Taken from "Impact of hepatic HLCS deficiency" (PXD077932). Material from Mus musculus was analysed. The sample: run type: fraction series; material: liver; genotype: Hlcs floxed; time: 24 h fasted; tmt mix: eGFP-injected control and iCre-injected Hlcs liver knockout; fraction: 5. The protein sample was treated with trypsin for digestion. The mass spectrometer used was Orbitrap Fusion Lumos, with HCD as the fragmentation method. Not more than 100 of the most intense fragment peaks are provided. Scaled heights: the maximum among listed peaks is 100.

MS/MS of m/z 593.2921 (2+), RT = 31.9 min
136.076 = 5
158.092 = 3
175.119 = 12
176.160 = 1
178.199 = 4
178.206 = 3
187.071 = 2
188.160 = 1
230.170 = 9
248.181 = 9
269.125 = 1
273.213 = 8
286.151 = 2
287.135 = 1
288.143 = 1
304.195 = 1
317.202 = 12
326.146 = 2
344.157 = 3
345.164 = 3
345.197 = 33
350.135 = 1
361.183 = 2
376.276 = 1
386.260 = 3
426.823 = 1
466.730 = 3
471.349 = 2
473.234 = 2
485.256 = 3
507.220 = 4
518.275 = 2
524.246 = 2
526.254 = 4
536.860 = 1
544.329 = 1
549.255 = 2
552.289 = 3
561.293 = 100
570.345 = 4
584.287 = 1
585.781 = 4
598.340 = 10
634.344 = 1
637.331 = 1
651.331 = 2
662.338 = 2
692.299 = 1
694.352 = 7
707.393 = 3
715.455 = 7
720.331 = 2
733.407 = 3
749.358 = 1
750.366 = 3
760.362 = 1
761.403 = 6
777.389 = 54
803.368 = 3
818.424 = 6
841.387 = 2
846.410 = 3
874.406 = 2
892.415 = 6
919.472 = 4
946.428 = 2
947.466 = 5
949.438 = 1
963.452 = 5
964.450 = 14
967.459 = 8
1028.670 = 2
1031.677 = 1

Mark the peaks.
136.08 imm(Y), 158.09 y1-NH3, 175.12 y1, 230.17 tag ion, 286.15 y2-H2O, 287.14 y2-NH3, 317.20 a1, 344.16 y3-NH3, 345.20 b1, 350.14 int(YGE), 361.18 y3, 485.26 b3-CH4SO, 507.22 y4-NH3, 524.25 y4, 549.26 b3, 561.29 prec-CH4SO 2+, 584.29 prec-H2O 2+, 598.34 b4-CH4SO, 634.34 a4, 637.33 y5, 662.34 b4, 694.35 y6, 761.40 b5-CH4SO, 777.39 y7-CH4SO, 818.42 b6-CH4SO, 841.39 y7, 947.47 b7-CH4SO

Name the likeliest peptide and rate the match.
[TMT6plex]-N[Deamidated]M[Oxidation]GLYGER
Confidence in the match: high

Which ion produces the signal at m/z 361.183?
m/z 361.183 = y3; the last 3 residues (GER), charge 1+.

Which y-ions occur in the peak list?
y1, y3, y4, y5, y6 and y7.